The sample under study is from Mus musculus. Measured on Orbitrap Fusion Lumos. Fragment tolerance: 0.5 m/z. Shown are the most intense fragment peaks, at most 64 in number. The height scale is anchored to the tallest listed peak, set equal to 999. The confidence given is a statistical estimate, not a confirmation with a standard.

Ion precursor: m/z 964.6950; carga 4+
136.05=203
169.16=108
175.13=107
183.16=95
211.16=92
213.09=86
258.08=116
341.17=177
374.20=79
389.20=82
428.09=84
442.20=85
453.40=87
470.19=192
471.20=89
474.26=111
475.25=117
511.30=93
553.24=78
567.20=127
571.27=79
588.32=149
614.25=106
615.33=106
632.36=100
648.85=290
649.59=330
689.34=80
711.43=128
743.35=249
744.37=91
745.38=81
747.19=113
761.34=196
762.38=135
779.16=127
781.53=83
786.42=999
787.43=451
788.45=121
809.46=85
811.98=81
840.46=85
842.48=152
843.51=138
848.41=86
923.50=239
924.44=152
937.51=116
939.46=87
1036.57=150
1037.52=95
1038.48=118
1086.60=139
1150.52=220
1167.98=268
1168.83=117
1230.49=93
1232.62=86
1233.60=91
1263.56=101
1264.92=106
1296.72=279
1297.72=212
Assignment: no reliable match